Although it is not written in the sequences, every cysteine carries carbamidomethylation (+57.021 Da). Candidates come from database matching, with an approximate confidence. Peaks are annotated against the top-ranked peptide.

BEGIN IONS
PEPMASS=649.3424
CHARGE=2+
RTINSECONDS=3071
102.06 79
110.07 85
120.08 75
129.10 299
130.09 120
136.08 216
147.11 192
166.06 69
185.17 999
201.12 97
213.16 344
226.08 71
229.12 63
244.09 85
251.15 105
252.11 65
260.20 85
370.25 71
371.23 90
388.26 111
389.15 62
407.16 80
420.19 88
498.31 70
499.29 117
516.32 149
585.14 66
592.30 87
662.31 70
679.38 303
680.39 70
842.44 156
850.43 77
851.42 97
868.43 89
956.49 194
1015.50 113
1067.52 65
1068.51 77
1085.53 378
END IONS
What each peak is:
| m/z | ion |
|---|---|
| 147.11 | y1 +K |
| 260.20 | y2 +I |
| 388.26 | y3 +Q |
| 516.32 | y4 +Q |
| 679.38 | y5 +Y |
| 842.44 | y6 +Y |
| 956.49 | y7 +N |
| 1085.53 | y8 +E |
| 213.16 | b2 +LV |
| 129.10 | y1-H2O |
| 130.09 | y1-NH3 |
| 370.25 | y3-H2O |
| 371.23 | y3-NH3 |
| 498.31 | y4-H2O |
| 499.29 | y4-NH3 |
| 1067.52 | y8-H2O |
| 1068.51 | y8-NH3 |
| 185.17 | a2 |
| 201.12 | internal VE-CO |
| 226.08 | internal EN-H2O |
| 229.12 | internal VE |
| 244.09 | internal EN |
| 389.15 | internal ENY-H2O |
| 407.16 | internal ENY |
| 420.19 | internal YQQ |
| 102.06 | immonium E |
| 136.08 | immonium Y |
Possible sequences: {"LVENYYQQIK": 0.99}
Chemical formula: C60H92N14O18
Theoretical neutral mass: 1296.6714 Da
Share of listed intensity explained: 81%
Cleavages seen: 8 of 9
Taxon: Segatella baroniae
Order taken from the database: L1-V2

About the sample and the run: Organism of origin: Segatella baroniae B14. Experimental condition: strain: B14; material: cells; medium: M2-B. The digest was prepared with trypsin. Instrument used: Q Exactive HF. Fragmentation used: HCD.